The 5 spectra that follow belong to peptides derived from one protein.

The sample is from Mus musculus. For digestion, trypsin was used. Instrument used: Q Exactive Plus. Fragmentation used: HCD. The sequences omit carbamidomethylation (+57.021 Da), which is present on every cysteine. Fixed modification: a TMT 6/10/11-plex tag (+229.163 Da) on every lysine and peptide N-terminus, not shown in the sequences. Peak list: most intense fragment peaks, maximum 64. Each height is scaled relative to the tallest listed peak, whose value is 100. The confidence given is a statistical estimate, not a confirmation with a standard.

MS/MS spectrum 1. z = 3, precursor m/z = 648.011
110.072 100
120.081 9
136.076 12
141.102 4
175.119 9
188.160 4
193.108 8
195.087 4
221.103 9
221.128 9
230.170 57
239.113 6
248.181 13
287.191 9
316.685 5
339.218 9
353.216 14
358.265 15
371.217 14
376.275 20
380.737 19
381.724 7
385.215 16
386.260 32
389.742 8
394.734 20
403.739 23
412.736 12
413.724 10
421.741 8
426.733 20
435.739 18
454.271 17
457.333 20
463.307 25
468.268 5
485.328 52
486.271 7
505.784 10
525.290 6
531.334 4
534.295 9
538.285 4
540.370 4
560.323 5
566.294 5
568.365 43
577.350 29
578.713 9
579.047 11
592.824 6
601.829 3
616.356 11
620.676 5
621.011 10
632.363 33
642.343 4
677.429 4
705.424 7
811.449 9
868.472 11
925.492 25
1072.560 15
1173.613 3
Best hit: GVVM(+15.99)HTFGGYANSK
Confidence: 99%
Peak annotations:
110.072  imm. H
120.081  imm. F
136.076  imm. Y
221.103  HT-H2O internal
230.170  tag ion
239.113  HT internal
287.191  b1+
358.265  a2+
376.275  y1+
385.215  b5++
386.260  b2+
426.733  b6-H2O++
435.739  b6++
457.333  a3+
463.307  y2+
485.328  b3+
560.323  y3-NH3+
566.294  b9++
568.365  b4-CH4SO+
577.350  y3+
632.363  b4+
642.343  precursor-NH3+++
705.424  b5-CH4SO+
811.449  y5+
868.472  y6+
925.492  y7+
1072.560  y8+
1173.613  y9+

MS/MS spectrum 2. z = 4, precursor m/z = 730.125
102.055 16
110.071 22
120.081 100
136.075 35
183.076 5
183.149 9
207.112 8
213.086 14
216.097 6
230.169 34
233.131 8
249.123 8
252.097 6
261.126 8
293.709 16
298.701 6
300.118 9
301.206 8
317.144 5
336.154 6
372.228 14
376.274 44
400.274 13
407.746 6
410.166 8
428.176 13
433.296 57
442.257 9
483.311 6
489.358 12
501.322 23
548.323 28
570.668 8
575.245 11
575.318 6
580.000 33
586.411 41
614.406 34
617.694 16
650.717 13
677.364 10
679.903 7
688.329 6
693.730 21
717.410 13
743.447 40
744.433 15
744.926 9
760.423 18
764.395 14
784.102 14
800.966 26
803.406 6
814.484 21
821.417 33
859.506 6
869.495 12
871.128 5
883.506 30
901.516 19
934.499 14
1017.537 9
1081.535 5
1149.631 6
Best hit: AVTLEASFTPDSQFIM(+15.99)IGSEDGK
Confidence: 99%
Peak annotations:
102.055  imm. E
120.081  imm. F
213.086  PD internal
216.097  SQ internal
230.169  tag ion
233.131  IM(+15.99)-CO internal
249.123  FT internal
261.126  IM(+15.99) internal
300.118  PDS internal
301.206  b1+
336.154  SFT internal
376.274  y1+
400.274  b2+
428.176  PDSQ internal
433.296  y2+
483.311  b3-H2O+
501.322  b3+
548.323  y3+
575.245  PDSQF internal
586.411  a4+
614.406  b4+
677.364  y4+
688.329  PDSQFI internal
743.447  b5+
764.395  y5+
803.406  y6-H2O+
814.484  b6+
821.417  y6+
883.506  b7-H2O+
901.516  b7+
934.499  y7+
1017.537  y8-CH4SO+
1081.535  y8+
1149.631  b9+

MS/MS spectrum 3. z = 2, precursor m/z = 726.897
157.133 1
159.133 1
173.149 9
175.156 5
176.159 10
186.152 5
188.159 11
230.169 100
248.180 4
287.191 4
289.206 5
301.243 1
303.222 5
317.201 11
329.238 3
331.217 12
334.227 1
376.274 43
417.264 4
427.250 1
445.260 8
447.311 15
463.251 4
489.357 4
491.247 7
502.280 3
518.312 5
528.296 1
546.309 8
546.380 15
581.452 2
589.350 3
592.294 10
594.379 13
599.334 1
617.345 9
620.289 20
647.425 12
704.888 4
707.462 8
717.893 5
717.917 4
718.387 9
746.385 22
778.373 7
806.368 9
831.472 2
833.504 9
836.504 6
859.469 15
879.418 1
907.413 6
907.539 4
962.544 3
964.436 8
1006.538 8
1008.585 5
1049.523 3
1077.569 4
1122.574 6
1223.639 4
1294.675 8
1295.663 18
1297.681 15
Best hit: TCEWTGLK
Confidence: 99%
Peak annotations:
230.169  tag ion
303.222  a1+
331.217  b1+
376.274  y1+
463.251  a2+
489.357  y2+
491.247  b2+
546.380  y3+
592.294  a3+
620.289  b3+
647.425  y4+
717.893  precursor-H2O++
718.387  precursor-NH3++
778.373  a4+
806.368  b4+
833.504  y5+
879.418  a5+
907.413  b5+
962.544  y6+
964.436  b6+
1122.574  y7+

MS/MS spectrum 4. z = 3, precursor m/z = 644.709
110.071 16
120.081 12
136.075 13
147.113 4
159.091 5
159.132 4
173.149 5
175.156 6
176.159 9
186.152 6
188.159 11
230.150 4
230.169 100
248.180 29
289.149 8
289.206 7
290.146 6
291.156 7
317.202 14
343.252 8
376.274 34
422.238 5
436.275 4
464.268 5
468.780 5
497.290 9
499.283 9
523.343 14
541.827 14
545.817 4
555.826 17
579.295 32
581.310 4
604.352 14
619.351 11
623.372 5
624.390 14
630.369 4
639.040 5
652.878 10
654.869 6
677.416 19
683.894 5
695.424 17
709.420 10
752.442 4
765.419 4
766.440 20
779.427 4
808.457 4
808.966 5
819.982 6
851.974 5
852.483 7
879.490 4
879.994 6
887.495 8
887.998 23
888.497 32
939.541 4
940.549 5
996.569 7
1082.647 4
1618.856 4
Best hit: SFDKGPFATFK
Confidence: 99%
Peak annotations:
120.081  imm. F
230.169  tag ion
289.206  a1+
317.202  b1+
376.274  y1+
436.275  a2+
464.268  b2+
468.780  b4++
497.290  b5++
523.343  y2+
545.817  b6++
579.295  b3+
619.351  b7++
624.390  y3+
639.040  precursor-NH3+++
654.869  b8++
677.416  y8++
695.424  y4+
808.457  y10++
808.966  y10++ 13C
939.541  y6+
996.569  y7+

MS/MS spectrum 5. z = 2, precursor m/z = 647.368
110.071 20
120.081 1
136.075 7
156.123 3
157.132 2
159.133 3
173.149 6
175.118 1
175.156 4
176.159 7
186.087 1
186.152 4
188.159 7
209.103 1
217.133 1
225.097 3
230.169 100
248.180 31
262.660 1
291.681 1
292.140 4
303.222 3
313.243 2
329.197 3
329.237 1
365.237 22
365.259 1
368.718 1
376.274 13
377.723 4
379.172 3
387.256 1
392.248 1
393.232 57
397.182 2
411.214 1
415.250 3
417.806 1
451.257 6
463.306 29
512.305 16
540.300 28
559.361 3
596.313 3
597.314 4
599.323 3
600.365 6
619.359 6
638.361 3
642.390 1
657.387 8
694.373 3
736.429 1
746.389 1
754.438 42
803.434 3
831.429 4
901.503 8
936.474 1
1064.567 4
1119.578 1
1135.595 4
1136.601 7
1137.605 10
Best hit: YFPGHSK
Confidence: 99%
Peak annotations:
110.071  imm. H
120.081  imm. F
136.075  imm. Y
225.097  HS internal
230.169  tag ion
292.140  PGH internal
329.197  y4++
365.237  a1+
368.718  y5-H2O++
376.274  y1+
377.723  y5++
379.172  PGHS internal
393.232  b1+
451.257  y6++
463.306  y2+
512.305  a2+
540.300  b2+
600.365  y3+
638.361  precursor-H2O++
657.387  y4+
694.373  b4+
736.429  y5-H2O+
754.438  y5+
803.434  a5+
831.429  b5+
901.503  y6+

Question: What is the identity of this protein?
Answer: WD repeat-containing protein 82 (Wdr82, Q8BFQ4).

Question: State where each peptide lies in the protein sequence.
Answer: YFPGHSK (102-108), SFDKGPFATFK (178-188), TCEWTGLK (194-201), GVVMHTFGGYANSK (226-239), AVTLEASFTPDSQFIMIGSEDGK (240-262).

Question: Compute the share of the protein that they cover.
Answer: 20% of the sequence (63 out of 313 residues).